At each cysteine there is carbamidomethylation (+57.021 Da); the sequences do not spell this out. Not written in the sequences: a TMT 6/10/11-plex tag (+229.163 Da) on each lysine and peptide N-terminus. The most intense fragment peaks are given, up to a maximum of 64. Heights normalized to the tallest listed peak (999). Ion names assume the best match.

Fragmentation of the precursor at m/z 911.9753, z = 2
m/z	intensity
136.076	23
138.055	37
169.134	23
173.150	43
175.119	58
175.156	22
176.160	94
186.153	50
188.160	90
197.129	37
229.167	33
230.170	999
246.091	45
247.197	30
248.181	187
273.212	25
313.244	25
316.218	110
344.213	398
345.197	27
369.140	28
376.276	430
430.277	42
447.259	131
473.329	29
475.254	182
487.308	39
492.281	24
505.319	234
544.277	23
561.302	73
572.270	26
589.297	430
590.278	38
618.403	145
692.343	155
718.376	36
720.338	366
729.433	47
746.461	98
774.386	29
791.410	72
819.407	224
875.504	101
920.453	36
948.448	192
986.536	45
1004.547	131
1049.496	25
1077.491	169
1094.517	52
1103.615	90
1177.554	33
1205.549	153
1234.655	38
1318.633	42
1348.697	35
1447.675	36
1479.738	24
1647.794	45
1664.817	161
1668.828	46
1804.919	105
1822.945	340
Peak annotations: 230.17 = cleaved tag; 246.09 = internal MN; 316.22 = a1; 344.21 = b1; 376.28 = y1; 447.26 = a2; 475.25 = b2; 487.31 = y2-H2O; 505.32 = y2; 561.30 = a3; 572.27 = b3-NH3; 589.30 = b3; 618.40 = y3; 692.34 = a4; 720.34 = b4; 729.43 = y4-NH3; 746.46 = y4; 791.41 = a5; 819.41 = b5; 875.50 = y5; 920.45 = a6; 948.45 = b6; 986.54 = y6-H2O; 1004.55 = y6; 1049.50 = a7; 1077.49 = b7; 1103.62 = y7; 1177.55 = a8; 1205.55 = b8; 1234.66 = y8; 1318.63 = b9; 1348.70 = y9; 1447.68 = b10; 1479.74 = y10; 1822.95 = parent
Suggested sequence: NMNMVEEQIEK, confident, 99%
Calculated monoisotopic mass: 1821.9371 Da
Mass error: -0.6 ppm
Matched intensity: 80%
Measured neutral mass: 1821.936 Da
Residues the ladder does not order: none

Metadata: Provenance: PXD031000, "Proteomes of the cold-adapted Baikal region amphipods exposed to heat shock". Conditions of this sample: organism: Eulimnogammarus cyaneus; material: whole body; mixed conditions: heat shock (24.6 °C, 24 h), control 6 °C before and after exposition, pooled reference. The digestion used trypsin. The mass spectrometer was Q Exactive. Fragments with a clear isotope pattern were recalculated as singly charged ions.